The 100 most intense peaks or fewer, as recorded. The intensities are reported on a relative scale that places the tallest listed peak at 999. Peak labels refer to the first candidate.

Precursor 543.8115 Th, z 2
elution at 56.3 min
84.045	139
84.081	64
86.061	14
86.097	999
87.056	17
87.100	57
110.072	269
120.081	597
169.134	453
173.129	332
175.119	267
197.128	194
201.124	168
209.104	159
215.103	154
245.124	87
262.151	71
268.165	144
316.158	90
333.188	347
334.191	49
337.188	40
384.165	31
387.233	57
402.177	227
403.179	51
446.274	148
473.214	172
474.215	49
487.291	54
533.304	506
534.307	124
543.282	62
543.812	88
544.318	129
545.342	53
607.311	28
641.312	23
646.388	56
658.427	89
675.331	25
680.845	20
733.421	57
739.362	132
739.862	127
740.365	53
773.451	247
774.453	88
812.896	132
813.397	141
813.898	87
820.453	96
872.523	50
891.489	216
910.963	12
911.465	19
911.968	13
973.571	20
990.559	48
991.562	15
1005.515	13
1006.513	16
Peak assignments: 175.12 y1, 658.43 y5, 773.45 y6, 387.23 y6++, 872.52 y7, 973.57 y8, 487.29 y8++, 215.10 b2, 86.06 a1, 543.81 precursor++, 84.05 immonium E-H2O, 84.08 immonium K-NH3, 86.10 immonium L/I, 87.10 immonium L/I M+1, 774.45 y6 M+1
Top candidate: (ac)-ATVDLEKLR (confident, 99%)
Modified residues: acetylation on the N-terminus
Share of listed intensity explained: 29%
Backbone bonds with an ion: 5 of 8
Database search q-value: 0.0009
Protein match: ATP-dependent 6-phosphofructokinase, liver type (Pfkl, P12382)
Position in protein: 2-10
Neutral mass: 1085.608 Da
Order taken from the database: L5-L8
Probably co-isolated: TYHAPAQQLTHTQFPVASSISLASR (5+), giving 262.15 y2, 333.19 y3, 402.18 b3, 446.27 y4, 473.21 b4, 533.30 y5, 646.39 y6, 733.42 y7, 820.45 y8, 891.49 y9, 990.56 y10

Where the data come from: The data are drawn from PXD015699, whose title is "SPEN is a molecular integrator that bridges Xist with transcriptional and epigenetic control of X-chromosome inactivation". The sample was taken from Mus musculus. Conditions of this sample: material: nuclear extract; extract: GFP-trap immunoprecipitate. Proteolytic enzyme: trypsin. Instrument used: Q Exactive HF-X. Fragmentation used: HCD.